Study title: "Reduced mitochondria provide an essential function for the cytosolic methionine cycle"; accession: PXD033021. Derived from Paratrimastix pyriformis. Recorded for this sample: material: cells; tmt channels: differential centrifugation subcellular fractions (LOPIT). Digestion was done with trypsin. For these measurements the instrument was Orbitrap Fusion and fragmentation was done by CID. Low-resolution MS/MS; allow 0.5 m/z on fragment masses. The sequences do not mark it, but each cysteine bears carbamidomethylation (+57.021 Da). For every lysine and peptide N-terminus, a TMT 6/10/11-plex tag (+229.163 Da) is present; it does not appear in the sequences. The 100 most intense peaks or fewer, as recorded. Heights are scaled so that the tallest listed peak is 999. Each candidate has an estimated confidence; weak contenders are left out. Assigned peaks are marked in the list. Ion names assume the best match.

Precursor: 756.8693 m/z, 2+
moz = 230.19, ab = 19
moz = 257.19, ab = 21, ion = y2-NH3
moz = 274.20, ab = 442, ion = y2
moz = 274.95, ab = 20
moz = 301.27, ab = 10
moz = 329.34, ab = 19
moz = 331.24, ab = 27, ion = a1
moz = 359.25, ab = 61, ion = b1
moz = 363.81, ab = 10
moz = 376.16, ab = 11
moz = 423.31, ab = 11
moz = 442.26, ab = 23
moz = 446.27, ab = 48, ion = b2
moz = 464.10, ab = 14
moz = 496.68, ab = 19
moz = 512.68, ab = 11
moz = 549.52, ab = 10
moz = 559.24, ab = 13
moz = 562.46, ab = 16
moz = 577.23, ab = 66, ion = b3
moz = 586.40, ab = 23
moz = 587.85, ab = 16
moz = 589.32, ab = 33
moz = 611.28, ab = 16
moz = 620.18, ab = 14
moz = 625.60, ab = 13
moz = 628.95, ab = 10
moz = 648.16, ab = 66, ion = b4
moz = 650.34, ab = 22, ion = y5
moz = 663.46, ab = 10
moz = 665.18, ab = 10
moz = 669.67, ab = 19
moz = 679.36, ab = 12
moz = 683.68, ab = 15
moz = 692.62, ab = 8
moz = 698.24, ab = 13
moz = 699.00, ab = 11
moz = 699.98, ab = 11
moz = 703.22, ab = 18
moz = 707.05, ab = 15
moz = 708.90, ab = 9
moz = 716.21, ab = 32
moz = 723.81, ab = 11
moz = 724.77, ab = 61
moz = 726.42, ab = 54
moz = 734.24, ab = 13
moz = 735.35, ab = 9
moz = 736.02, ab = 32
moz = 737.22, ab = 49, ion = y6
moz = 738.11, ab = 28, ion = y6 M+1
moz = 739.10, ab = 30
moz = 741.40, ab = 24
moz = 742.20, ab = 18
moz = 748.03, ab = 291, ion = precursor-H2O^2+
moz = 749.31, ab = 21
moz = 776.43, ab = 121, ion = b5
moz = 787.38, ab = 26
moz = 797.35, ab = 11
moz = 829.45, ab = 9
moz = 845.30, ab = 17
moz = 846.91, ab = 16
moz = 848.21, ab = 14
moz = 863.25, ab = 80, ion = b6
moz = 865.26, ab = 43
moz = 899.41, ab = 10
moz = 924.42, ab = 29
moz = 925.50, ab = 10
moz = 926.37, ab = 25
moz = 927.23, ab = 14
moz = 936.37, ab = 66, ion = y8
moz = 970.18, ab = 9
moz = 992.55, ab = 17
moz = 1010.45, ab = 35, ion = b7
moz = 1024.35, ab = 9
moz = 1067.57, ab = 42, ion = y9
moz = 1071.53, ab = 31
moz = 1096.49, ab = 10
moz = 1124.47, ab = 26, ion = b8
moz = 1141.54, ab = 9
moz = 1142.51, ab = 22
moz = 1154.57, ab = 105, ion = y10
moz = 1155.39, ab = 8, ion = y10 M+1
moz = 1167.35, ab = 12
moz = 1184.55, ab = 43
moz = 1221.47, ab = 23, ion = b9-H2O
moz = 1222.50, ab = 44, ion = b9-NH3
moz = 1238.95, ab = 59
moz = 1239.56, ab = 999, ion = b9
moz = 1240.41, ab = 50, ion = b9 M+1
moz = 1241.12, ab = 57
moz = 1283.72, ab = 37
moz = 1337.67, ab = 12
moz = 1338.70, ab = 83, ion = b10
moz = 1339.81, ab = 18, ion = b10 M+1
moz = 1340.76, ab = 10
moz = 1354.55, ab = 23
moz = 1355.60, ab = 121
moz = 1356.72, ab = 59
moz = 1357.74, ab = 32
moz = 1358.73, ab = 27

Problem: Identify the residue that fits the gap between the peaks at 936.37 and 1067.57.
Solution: With a residue mass of 131.04, methionine (M) matches the gap of 131.20.

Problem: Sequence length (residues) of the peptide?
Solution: The peptide is 11 residues long.

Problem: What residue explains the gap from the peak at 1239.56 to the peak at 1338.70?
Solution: Taking the difference yields 99.14, in agreement with valine (V), residue mass 99.07.

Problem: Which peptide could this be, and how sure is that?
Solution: ESMAQSFNDVR (confidence 99%)

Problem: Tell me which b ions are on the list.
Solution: b1, b2, b3, b4, b5, b6, b7, b8, b9 and b10.

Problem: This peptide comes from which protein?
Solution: B-box zinc finger family protein (PAPYR_10271, A0ABQ8UBB8), residues 325 to 335.

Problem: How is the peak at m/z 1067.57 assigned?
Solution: That's y9 at m/z 1067.57, in other words the last 9 residues (MAQSFNDVR), charge 1+.